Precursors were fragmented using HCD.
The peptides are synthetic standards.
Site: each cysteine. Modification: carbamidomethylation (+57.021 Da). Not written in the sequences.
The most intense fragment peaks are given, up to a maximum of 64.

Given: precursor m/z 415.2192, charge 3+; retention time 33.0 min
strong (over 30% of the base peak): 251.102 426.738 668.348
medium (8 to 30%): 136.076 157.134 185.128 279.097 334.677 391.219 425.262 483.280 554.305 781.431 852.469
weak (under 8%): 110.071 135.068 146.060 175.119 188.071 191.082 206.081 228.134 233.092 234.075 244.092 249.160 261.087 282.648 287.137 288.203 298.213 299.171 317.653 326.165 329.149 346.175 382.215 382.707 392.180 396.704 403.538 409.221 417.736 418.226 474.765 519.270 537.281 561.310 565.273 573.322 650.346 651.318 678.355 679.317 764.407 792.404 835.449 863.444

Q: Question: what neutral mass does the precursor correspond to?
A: Multiplying (m/z − 1.00728) by 3 gives a neutral mass of 1242.636 Da.

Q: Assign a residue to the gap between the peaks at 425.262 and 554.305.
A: With a residue mass of 129.043, glutamate (E) matches the gap of 129.043.

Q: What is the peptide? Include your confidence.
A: DYIALNEHLR
Assignment confidence: 99%

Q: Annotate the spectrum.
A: immonium H (110.071) | immonium Y (136.076) | internal IA-CO (157.134) | y1+ (175.119) | internal IA (185.128) | internal LN (228.134) | internal NE (244.092) | a2+ (251.102) | b2-H2O+ (261.087) | b2+ (279.097) | y2+ (288.203) | internal IAL (298.213) | internal ALN (299.171) | y5-NH3++ (326.165) | y5++ (334.677) | y6-H2O++ (382.215) | y6-NH3++ (382.707) | y6++ (391.219) | b3+ (392.180) | y7-H2O++ (417.736) | y7-NH3++ (418.226) | y3+ (425.262) | y7++ (426.738) | y8-NH3++ (474.765) | y8++ (483.280) | y4-NH3+ (537.281) | y4+ (554.305) | y5-NH3+ (651.318) | y5+ (668.348) | y6-NH3+ (764.407) | y6+ (781.431) | y7-NH3+ (835.449) | y7+ (852.469)